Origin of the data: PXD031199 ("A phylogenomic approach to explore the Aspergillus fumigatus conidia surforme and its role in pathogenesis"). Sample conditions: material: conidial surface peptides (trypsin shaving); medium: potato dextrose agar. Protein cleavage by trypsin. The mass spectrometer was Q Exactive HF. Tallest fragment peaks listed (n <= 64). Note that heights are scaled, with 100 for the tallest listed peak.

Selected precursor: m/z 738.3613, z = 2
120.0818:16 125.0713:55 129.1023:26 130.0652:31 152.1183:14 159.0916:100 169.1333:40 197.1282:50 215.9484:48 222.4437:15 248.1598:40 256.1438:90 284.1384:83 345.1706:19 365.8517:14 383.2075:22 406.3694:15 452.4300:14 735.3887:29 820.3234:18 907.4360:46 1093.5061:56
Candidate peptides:
#1 VPWWGDGESTLTK | fairly high
Mods: none
Formula: C68H98N16O21
Precursor mass error: -0.8 ppm
Explained intensity: 69%
Bond coverage: 5 of 12
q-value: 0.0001
Precursor neutral mass: 1474.708 Da
Stretches of unproven order: V1-P2, G5-D6, G7-L11, T12-K13
Peak assignments:
  129.1023 y1-H2O+
  159.0916 immonium W
  169.1333 a2+
  197.1282 b2+
  248.1598 y2+
  256.1438 int. PW-CO
  284.1384 int. PW
  383.2075 b3+
  735.3887 y7+
  907.4360 y9+
  1093.5061 y10+